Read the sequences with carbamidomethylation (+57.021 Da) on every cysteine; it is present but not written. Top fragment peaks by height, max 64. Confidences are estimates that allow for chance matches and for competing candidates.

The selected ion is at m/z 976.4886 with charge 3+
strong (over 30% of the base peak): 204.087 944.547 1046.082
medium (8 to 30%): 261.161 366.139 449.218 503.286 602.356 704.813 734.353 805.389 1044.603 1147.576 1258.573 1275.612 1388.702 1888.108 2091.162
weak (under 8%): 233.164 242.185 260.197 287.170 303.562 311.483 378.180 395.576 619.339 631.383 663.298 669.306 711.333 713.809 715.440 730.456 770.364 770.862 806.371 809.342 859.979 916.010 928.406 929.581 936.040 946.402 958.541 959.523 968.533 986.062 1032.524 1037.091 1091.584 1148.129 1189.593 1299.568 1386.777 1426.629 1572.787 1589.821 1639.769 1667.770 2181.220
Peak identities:
204.087  HexNAc
1046.082  Y1^2
944.547  Y0^2
366.139  HexHexNAc
261.161  b_2
503.286  y_4
2091.162  Y1
1888.108  Y0
1044.603  y_9
602.356  y_5
260.197  y_2
929.581  y_8
959.523  b_8
730.456  b_6
715.440  y_6
631.383  b_5
233.164  a_2
Top hit: IFLKEVNDTLLVNELK carrying about 1038 Da of N-glycan of unsettled composition, taking the precursor as the M+1 isotope peak (confidence 90%)
Neutral mass: 2926.444 Da

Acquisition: Organism(s): Homo sapiens. Human aortic valve leaflets from heart transplant donors (controls) and from patients with calcific aortic valve disease, the latter split into noncalcified and calcified regions, were profiled by extracellular matrix proteomics to study hyalectan remodelling. This dataset holds the guanidine hydrochloride (core matrisome) extracts. Sample conditions: material: aortic valve leaflet; extract: 4 M guanidine hydrochloride extract (core matrisome), deglycosylated. Proteins were digested with trypsin. MS2 spectra: HCD, acquired on Q Exactive HF.